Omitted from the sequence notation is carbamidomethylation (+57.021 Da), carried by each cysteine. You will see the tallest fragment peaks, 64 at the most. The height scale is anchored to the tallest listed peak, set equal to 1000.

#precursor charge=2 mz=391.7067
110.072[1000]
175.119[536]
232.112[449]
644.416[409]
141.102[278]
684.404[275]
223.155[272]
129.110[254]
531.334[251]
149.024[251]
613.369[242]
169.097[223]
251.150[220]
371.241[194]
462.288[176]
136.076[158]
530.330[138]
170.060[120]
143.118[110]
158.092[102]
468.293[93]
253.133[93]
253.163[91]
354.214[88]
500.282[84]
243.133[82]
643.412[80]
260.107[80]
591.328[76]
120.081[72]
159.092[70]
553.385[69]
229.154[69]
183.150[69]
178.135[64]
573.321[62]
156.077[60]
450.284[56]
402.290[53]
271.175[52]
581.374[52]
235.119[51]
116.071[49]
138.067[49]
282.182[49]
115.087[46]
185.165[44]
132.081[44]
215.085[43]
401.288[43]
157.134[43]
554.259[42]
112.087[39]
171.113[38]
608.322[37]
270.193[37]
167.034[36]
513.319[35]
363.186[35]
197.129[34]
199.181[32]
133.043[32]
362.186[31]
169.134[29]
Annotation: none made
Suggested sequence: unknown

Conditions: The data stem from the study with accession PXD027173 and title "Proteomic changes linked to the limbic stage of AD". The sample is from Homo sapiens. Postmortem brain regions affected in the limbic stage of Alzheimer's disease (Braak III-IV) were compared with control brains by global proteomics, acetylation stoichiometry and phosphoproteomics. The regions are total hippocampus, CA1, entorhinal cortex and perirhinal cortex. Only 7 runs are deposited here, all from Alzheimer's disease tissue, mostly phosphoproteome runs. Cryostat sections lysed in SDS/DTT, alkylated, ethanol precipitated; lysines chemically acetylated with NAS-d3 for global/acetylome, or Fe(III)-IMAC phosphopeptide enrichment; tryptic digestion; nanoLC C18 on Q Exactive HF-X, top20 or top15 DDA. Enzymatic digestion was performed using trypsin. Fragmentation method: HCD.